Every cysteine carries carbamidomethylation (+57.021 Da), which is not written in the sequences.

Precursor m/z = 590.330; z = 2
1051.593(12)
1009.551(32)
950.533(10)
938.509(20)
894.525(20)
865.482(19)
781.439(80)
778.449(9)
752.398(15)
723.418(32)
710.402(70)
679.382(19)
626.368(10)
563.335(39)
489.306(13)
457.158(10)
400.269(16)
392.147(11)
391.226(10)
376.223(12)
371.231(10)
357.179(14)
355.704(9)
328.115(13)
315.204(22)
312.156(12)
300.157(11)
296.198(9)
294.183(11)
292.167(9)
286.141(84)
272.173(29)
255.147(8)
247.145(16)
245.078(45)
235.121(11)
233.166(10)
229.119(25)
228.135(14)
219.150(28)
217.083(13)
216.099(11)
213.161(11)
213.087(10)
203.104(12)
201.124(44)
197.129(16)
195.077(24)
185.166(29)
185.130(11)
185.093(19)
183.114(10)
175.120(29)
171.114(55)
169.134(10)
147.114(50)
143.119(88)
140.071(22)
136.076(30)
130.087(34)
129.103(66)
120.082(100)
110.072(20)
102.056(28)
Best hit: GLDLAFYKPR
Assignment confidence: firm
Mods: none | Chemical formula: C56H86N14O14 | Theoretical neutral mass: 1178.6448 Da | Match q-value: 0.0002
Marked peaks:
120.082	F immonium
136.076	Y immonium
143.119	a2
171.114	b2
175.120	y1
185.130	LA internal
201.124	LD-28 internal
229.119	LD internal
255.147	y2-17
272.173	y2
286.141	b3
292.167	YK internal
300.157	DLA internal
355.704	y5(2+)
391.226	y6(2+)
400.269	y3
563.335	y4
710.402	y5
781.439	y6
894.525	y7
1009.551	y8
Likely co-fragmented peptide: ETDEFVINTPHIGATK, charge 3, m/z 591.30; its peaks: y1 147.114, y4 376.223, y5 489.306, y6 626.368, y7 723.418, y9 938.509, y10 1051.593

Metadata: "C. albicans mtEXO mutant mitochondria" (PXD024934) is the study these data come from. Species: Candida albicans. Sample details: material: isolated mitochondria; extract: FASP trypsin digest. The protease here was trypsin. Acquisition: HCD on LTQ Orbitrap Elite.